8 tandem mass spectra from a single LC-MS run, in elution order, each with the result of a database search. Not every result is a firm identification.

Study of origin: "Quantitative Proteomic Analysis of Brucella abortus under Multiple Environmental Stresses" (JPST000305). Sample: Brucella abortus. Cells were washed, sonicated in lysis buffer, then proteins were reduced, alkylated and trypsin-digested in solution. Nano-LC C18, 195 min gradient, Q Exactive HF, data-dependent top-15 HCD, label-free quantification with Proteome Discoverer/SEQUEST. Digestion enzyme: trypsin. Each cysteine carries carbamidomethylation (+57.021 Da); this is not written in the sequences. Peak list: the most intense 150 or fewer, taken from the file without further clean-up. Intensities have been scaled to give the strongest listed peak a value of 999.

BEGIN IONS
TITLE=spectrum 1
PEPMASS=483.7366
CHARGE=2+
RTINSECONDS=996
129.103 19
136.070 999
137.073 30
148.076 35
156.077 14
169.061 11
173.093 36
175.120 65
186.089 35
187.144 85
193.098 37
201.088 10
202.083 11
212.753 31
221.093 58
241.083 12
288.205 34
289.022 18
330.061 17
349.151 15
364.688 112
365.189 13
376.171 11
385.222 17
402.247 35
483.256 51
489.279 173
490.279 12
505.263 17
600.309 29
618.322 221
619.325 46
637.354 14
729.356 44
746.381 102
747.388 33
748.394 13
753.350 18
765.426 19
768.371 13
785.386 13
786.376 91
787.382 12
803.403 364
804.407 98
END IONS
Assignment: YGQESNIR 99%
PTMs: none
Error: +2.1 ppm
Share of listed intensity explained: 53%
Identified fragments:
ion	m/z
y1	175.120
internal-GQ	186.089
a2	193.098
internal-SN	202.083
b2	221.093
y2	288.205
b3	349.151
y6-H2O^2	364.688
y6-H2O^2 iso1	365.189
y3-NH3	385.222
y3	402.247
y4	489.279
y4 iso1	490.279
y5-H2O	600.309
y5	618.322
y5 iso1	619.325
y6-NH3	729.356
y6	746.381
y6 iso1	747.388
y6 iso2	748.394
y7-H2O	785.386
y7-NH3	786.376
y7-NH3 iso1	787.382
y7	803.403
y7 iso1	804.407

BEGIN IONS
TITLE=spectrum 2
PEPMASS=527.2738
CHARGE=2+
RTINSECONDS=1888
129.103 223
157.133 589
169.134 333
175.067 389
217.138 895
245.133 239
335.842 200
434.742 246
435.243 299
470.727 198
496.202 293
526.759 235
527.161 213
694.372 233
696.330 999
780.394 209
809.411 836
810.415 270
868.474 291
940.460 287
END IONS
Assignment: MIMAWFVR 60%
Identified fragments:
ion	m/z
a2	217.138
b2	245.133
y6	809.411
y6 iso1	810.415

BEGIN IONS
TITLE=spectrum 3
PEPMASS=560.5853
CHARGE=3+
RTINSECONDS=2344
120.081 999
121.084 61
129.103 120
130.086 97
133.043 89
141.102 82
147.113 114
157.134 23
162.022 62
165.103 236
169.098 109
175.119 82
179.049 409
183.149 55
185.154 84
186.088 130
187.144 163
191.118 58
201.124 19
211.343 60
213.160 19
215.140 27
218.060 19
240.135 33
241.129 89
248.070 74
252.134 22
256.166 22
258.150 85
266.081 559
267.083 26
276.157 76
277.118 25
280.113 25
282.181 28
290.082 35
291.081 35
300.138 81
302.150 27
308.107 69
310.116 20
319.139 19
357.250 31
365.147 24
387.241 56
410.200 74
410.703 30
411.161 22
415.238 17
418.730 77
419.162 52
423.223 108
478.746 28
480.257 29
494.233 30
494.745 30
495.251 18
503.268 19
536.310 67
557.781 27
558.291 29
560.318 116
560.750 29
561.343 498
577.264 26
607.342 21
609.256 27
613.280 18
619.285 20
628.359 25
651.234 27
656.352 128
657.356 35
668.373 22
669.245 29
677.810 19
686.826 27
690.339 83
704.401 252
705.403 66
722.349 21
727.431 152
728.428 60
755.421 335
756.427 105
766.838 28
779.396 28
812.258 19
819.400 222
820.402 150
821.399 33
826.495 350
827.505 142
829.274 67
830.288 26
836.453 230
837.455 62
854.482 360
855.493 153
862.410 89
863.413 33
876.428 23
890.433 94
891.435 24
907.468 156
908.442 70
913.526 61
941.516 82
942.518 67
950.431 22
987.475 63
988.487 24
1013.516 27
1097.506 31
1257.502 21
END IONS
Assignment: FCEETGHDPALFEK 99%
PTMs: only the fixed ones
Error: +2.6 ppm
Share of listed intensity explained: 25%
Identified fragments:
ion	m/z
immonium F	120.081
immonium F iso1	121.084
y1-H2O	129.103
y1-NH3	130.086
immonium C(cam)	133.043
y1	147.113
y2-H2O	258.150
y2	276.157
a2	280.113
internal-PAL	282.181
b2	308.107
internal-GHD	310.116
internal-TGHD	411.161
y3	423.223
y8^2	478.746
y4	536.310
y10^2	557.781
internal-PALFE	558.291
y5	607.342
y12-H2O^2	677.810
y12^2	686.826
y6	704.401
y6 iso1	705.403
y13^2	766.838
y9	1013.516
b11	1257.502

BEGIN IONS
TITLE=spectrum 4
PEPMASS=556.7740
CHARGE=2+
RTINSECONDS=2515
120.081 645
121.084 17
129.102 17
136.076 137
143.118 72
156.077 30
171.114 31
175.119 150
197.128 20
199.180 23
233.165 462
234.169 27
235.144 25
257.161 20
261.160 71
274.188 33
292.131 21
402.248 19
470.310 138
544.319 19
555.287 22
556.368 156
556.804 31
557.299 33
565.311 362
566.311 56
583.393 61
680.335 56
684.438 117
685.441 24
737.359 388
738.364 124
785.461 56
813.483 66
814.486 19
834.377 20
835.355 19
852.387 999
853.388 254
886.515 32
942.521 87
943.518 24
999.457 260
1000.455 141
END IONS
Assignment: LFDGDYQVR 99%
PTMs: none
Error: +3.3 ppm
Share of listed intensity explained: 80%
Identified fragments:
ion	m/z
immonium F	120.081
immonium F iso1	121.084
immonium Y	136.076
y1	175.119
a2	233.165
a2 iso1	234.169
y2-NH3	257.161
b2	261.160
y2	274.188
internal-YQ	292.131
y3	402.248
y4	565.311
y4 iso1	566.311
y5	680.335
y6	737.359
y6 iso1	738.364
y7-H2O	834.377
y7-NH3	835.355
y7	852.387
y7 iso1	853.388
y8	999.457
y8 iso1	1000.455
Likely co-fragmented peptide: AVETEIPVVR (2+), giving b2 171.114, y4 470.310, y5 583.393, y7 813.483, y8 942.521

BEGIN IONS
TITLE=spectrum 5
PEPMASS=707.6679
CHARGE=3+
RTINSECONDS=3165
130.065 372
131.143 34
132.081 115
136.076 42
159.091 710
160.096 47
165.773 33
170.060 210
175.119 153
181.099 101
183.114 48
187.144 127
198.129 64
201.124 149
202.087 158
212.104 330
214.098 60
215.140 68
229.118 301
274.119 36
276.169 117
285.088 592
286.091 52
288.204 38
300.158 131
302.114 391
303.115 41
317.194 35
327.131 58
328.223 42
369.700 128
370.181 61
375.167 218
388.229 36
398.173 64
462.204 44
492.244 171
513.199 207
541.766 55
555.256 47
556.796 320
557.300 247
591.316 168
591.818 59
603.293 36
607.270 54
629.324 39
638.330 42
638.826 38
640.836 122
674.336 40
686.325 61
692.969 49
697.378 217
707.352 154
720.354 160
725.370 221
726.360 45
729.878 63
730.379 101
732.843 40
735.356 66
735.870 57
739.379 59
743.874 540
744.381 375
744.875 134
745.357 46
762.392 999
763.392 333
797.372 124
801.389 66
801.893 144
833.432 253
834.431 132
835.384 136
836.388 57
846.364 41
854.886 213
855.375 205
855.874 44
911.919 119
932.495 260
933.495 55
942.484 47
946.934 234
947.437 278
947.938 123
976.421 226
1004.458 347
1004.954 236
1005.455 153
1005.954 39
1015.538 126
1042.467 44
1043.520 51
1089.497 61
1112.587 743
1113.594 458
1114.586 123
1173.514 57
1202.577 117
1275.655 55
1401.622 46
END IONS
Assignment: IDALDENRDMLDLDSETR 99%
PTMs: none
Error: +6.0 ppm
Share of listed intensity explained: 21%
Identified fragments:
ion	m/z
y1	175.119
a2	201.124
b2	229.118
y2	276.169
b3	300.158
y4	492.244
y5	607.270
y6	720.354
y12^2	732.843
y13^2	797.372
y7	835.384
y7 iso1	836.388
y14-NH3^2	846.364
y14^2	854.886
y16^2	946.934
y16^2 iso1	947.437
y16^2 iso2	947.938
y17^2	1004.458
y17^2 iso1	1004.954
y17^2 iso2	1005.455
y17^2 iso3	1005.954
b9	1042.467
b10	1173.514
b12	1401.622

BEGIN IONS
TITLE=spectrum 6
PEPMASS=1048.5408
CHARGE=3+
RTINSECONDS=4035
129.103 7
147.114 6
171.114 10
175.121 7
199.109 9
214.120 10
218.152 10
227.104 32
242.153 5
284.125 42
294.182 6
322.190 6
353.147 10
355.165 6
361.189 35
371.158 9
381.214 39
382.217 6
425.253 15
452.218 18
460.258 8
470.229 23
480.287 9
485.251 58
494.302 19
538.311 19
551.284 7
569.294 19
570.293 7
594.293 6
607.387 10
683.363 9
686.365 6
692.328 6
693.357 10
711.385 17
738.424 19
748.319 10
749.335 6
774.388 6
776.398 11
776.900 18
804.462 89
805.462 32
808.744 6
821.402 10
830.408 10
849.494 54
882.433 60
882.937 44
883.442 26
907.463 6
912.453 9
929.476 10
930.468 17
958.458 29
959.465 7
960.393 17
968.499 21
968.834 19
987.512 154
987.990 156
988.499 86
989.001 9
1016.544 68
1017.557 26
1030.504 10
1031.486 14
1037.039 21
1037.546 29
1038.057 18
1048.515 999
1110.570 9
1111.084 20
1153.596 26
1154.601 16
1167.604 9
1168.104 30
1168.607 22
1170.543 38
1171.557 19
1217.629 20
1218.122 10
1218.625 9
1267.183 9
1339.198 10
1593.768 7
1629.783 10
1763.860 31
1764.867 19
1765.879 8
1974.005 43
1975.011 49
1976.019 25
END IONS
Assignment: LGAPEGSVVNFVPLPDFGGHHPDPNLVYAK 99%
PTMs: none
Error: +4.1 ppm
Share of listed intensity explained: 36%
Identified fragments:
ion	m/z
y1-H2O	129.103
y1	147.114
b2	171.114
y2	218.152
b3	242.153
internal-PEG	284.125
internal-GAPE	355.165
internal-VNF	361.189
internal-PEGS	371.158
y3	381.214
y3 iso1	382.217
y8^2	460.258
internal-PEGSV	470.229
y4	480.287
internal-PEGSVV	569.294
internal-PLPDF	570.293
b7-H2O	594.293
b8-H2O	693.357
b8	711.385
y14^2	776.398
y14^2 iso1	776.900
y7	804.462
y7 iso1	805.462
y16^2	882.433
y16^2 iso1	882.937
y16^2 iso2	883.442
b10-NH3	907.463
y17-NH3^2	930.468
y18^2	987.512
y9	1016.544
y19^2	1037.039
y19^2 iso1	1037.546
y19^2 iso2	1038.057
y20^2	1110.570
y10	1153.596
y10 iso1	1154.601
y21^2	1167.604
y16	1763.860
y16 iso1	1764.867
y16 iso2	1765.879
y18	1974.005
y18 iso1	1975.011
y18 iso2	1976.019

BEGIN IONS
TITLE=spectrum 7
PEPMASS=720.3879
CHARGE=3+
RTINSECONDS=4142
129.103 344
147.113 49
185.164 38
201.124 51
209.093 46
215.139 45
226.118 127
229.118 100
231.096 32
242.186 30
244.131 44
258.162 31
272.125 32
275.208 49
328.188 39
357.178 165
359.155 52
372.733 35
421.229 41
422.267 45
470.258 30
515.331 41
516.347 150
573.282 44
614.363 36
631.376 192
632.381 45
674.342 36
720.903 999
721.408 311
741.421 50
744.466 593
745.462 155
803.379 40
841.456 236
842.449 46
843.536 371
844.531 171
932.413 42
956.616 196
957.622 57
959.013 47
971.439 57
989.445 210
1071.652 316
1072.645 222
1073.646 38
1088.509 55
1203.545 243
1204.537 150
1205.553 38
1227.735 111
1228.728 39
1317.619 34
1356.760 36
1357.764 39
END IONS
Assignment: DKDTLTEEGVDLVIDQLKK 99%
PTMs: none
Error: +2.3 ppm
Share of listed intensity explained: 64%
Identified fragments:
ion	m/z
y1-H2O	129.103
y1	147.113
internal-DL-CO	201.124
internal-TL	215.139
b2-H2O	226.118
internal-DL	229.118
internal-TE	231.096
internal-LK	242.186
b2	244.131
internal-GVD	272.125
y2	275.208
internal-VDL	328.188
internal-IDQ	357.178
b3	359.155
y6^2	372.733
y7^2	422.267
internal-IDQL	470.258
y4	516.347
b5	573.282
y11^2	614.363
y5	631.376
y5 iso1	632.381
b6	674.342
y6	744.466
b7	803.379
y15-H2O^2	841.456
y7	843.536
b8	932.413
y8	956.616
y8 iso1	957.622
b9-H2O	971.439
b9	989.445
y9	1071.652
b10	1088.509
b11	1203.545
y11	1227.735
y11 iso1	1228.728
y12	1356.760
y12 iso1	1357.764

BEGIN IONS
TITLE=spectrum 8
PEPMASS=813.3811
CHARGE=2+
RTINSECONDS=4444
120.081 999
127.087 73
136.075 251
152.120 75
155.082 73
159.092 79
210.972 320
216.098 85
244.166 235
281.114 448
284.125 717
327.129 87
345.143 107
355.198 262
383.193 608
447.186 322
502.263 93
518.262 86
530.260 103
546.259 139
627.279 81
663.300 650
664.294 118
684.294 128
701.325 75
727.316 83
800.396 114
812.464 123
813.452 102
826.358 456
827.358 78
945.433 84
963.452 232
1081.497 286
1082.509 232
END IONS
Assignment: QSELWGVYPGEVFD 90%
PTMs: none
Error: +4.1 ppm
Share of listed intensity explained: 72%
Identified fragments:
ion	m/z
immonium F	120.081
internal-PG-CO	127.087
immonium Y	136.075
internal-PG	155.082
immonium W	159.092
b2	216.098
y2	281.114
internal-PGE	284.125
b3-H2O	327.129
b3	345.143
internal-PGEV	383.193
internal-YPGE	447.186
internal-PGEVF	530.260
b5-NH3	627.279
y6	663.300
b6-NH3	684.294
b6	701.325
b7	800.396
y7	826.358
y7 iso1	827.358
b8	963.452